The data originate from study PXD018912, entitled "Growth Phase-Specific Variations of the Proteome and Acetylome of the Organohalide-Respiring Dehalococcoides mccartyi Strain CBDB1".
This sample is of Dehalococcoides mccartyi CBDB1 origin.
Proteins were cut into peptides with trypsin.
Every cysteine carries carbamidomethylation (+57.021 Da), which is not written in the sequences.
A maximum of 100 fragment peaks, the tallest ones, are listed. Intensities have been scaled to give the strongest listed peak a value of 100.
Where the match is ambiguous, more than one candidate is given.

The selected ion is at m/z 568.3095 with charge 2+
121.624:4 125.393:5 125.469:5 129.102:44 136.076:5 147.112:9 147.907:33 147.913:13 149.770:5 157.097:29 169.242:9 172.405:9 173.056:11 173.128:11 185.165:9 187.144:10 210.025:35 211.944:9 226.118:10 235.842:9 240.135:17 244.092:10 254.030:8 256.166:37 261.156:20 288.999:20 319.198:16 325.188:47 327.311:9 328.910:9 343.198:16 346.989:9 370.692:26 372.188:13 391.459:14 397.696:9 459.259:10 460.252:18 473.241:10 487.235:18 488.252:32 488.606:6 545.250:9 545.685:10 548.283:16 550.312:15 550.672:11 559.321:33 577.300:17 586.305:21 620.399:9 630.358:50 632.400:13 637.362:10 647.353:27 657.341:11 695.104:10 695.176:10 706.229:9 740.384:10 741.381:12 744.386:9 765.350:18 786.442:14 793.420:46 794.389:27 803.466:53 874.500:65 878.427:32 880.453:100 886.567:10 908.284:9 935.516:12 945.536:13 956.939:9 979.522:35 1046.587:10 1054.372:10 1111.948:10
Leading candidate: [Carbamyl]-LVSYAVAQNK
Probability: 90%
PTMs: carbamylation on the N-terminus
Theoretical neutral mass: 1134.6033 Da
Mass error: +1.0 ppm
Intensity explained: 39%
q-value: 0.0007
From protein: Argininosuccinate lyase (argH, Q3ZYF9)
Protein positions: 390-399
Precursor neutral mass: 1134.604 Da
Annotated peaks: y8 = 880.453; y6 = 630.358; b3-H2O = 325.188; y7 = 793.420; a1 = 129.102; b2 = 256.166; y9 = 979.522; y5 = 559.321; b4-H2O = 488.252; b1 = 157.097; y2 = 261.156; y4 = 460.252; b5 = 577.300; b3 = 343.198; y3-NH3 = 372.188; y1 = 147.112; imm. Y = 136.076